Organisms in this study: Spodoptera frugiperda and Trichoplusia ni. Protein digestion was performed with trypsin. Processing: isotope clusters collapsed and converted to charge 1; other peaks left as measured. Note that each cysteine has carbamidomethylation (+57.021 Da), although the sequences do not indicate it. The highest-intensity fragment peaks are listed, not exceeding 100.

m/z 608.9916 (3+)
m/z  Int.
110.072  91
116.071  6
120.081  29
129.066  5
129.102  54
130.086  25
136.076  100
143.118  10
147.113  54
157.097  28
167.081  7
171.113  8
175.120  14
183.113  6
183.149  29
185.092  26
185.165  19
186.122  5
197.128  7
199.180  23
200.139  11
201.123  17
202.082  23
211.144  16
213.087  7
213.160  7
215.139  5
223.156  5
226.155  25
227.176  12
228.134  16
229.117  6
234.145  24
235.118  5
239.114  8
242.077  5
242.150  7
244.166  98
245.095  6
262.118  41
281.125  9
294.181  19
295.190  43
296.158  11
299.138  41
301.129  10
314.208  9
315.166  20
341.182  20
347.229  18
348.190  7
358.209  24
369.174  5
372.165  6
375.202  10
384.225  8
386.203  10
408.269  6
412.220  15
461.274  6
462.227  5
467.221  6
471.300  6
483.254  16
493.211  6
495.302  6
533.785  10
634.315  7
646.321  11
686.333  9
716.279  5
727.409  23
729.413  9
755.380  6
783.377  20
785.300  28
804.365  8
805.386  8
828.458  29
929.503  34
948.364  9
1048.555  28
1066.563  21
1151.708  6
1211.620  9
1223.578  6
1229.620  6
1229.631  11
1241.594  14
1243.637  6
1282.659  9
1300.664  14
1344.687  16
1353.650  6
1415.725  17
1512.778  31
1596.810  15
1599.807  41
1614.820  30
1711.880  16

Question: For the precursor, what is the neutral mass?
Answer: 1823.953 Da [(m/z − 1.00728) × 3].

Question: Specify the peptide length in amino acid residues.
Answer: Residues: 17.

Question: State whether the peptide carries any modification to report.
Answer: Negative.

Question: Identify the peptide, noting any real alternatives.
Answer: LPSNLAYHTTGAQLNPK - almost certain, 99%

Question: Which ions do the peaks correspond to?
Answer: Imm-H (110.072); GA internal (129.066); y1-H2O (129.102); y1-NH3 (130.086); Imm-Y (136.076); y1 (147.113); PS-CO internal (157.097); PS-H2O internal (167.081); a2 (183.149); PS internal (185.092); NL-CO internal (200.139); SN internal (202.082); b2 (211.144); y2-H2O (226.155); NL internal (228.134); HT internal (239.114); QL internal (242.150); y2 (244.166); PSN-H2O internal (281.125); PSN internal (299.138); YH internal (301.129); SNL internal (315.166); y3-NH3 (341.182); LAY internal (348.190); y3 (358.209); AYH internal (372.165); a4 (384.225); SNLA internal (386.203); b4 (412.220); PSNLA internal (483.254); y10^2 (533.785); PSNLAY internal (646.321); y7 (727.409); y8 (828.458); y9 (929.503); y10-H2O (1048.555); y10 (1066.563); y11-H2O (1211.620); y11 (1229.631); y12-H2O (1282.659); y12 (1300.664); y15-H2O (1596.810); y15 (1614.820); y16 (1711.880)

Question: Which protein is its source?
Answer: General transcription factor IIE subunit 1 (SFRICE_003776, A0A2H1W1S3, Spodoptera frugiperda), residues 206 to 222 (shared; other genes: 2).

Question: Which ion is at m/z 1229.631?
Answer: The peak at m/z 1229.631 is assigned to y11, which represents the last 11 residues (YHTTGAQLNPK), charge 1+.

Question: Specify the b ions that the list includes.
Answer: b2 and b4.